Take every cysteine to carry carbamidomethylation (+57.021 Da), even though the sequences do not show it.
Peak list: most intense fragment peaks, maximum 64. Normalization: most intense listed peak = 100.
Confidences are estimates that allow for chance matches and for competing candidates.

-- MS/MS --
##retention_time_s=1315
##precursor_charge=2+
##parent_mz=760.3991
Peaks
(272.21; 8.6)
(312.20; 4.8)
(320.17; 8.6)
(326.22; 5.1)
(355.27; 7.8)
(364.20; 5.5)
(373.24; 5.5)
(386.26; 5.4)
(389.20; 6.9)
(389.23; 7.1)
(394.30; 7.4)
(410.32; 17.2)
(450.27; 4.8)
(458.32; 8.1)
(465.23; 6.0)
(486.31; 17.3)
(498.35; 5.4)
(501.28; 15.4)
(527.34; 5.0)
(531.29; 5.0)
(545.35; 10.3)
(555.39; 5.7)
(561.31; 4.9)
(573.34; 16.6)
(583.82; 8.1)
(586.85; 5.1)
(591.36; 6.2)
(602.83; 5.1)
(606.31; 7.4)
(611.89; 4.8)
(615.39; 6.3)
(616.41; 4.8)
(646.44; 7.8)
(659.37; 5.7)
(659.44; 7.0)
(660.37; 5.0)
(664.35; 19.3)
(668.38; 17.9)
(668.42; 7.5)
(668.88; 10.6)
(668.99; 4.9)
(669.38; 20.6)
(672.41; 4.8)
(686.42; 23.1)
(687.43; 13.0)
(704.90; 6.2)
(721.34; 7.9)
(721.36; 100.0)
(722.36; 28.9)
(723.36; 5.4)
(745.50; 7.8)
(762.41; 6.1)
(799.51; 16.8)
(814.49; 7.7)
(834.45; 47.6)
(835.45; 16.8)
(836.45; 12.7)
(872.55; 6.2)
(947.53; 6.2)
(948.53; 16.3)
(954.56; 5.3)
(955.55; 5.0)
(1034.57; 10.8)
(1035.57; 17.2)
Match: IALGMSLLGYDNPR
Estimated probability: 99%
Could also be: none
Share of listed intensity explained: 56% | Cleavages seen: 10 of 13 | Protein match: Transcription factor tau 55 kDa subunit (TFC7, Q12415) | Protein positions: 174-187 | Measured neutral mass: 1518.784 Da
Peak identities: 272.21 is y2, 355.27 is b4, 386.26 is y3, 458.32 is a5, 486.31 is b5, 501.28 is y4, 545.35 is a6, 555.39 is b6-H2O, 573.34 is b6, 611.89 is y11++, 664.35 is y5, 668.38 is b7-H2O or y12++, 686.42 is b7, 687.43 is b7 iso1, 721.36 is y6, 722.36 is y6 iso1, 799.51 is b8, 834.45 is y7, 835.45 is y7 iso1, 947.53 is y8, 1034.57 is y9

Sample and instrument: Material from Saccharomyces cerevisiae was analysed. Experimental condition: strain: BY4741; material: isolated vacuoles; genotype: vps35 deletion; time: stationary phase. Digestion of the proteins employed trypsin. Expect fragment mass errors of up to 0.5 m/z.